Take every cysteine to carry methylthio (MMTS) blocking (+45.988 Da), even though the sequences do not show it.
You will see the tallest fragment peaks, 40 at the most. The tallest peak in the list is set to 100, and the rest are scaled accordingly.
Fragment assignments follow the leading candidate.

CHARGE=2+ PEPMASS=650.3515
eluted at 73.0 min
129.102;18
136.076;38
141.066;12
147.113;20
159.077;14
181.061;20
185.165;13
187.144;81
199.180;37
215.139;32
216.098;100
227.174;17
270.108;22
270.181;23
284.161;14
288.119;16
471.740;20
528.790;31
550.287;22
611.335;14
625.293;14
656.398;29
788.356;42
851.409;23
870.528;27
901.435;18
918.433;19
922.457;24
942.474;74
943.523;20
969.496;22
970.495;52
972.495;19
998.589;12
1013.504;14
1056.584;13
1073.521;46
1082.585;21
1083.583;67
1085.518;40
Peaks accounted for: y5+ (625.293), y6+ +Y (788.356), y7+ +I (901.435), y9+ +TA (1073.521), b2+ +LI (227.174), a2+ (199.180), imm. Y (136.076)
What it could be:
  LITAIYTDYAR [almost certain]
Modifications: none
Chemical formula: C60H94N14O18
Theoretical neutral mass: 1298.6871 Da
Precursor error: +1.1 ppm
Residues the ladder does not order: T3-A4, T7-R11

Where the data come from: Source species: Rattus norvegicus. Conditions of this sample: strain: BXH6 recombinant inbred; material: liver; genotype: wild type. The peptides come from proteins digested with trypsin. The peptide ions were fragmented by HCD; the mass spectrometer was Orbitrap Exploris 480.